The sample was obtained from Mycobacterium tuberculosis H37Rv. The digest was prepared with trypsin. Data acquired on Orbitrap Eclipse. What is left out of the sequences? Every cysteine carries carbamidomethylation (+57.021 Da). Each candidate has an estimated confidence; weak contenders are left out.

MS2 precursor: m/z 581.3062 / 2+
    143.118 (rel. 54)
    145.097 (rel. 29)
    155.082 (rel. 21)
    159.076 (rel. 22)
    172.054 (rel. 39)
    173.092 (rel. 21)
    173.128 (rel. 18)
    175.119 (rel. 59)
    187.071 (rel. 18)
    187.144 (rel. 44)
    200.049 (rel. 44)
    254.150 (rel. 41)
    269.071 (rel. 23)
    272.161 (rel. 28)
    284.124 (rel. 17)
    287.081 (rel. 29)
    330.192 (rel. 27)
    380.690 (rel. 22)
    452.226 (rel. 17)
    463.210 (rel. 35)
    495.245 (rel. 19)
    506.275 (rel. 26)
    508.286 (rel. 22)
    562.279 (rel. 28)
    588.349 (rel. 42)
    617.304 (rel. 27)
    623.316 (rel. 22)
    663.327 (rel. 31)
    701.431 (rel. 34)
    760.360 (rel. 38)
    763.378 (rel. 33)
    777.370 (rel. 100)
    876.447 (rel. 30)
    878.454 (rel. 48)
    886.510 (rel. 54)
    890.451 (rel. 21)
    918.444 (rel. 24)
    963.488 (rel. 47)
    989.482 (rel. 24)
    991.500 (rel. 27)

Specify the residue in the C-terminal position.
R, arginine.

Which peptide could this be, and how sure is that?
GITINTVACGR
Certainty: 99%

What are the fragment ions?
143.118 a2 | 175.119 y1 | 254.150 b3-H2O | 272.161 b3 | 463.210 y4 | 562.279 y5 | 663.327 y6 | 777.370 y7 | 890.451 y8 | 991.500 y9

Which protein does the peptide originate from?
Putative oxidoreductase Rv1856c (Rv1856c, P9WGQ1), residues 162 to 172.

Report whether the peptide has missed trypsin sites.
Zero missed sites.

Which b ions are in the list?
b3.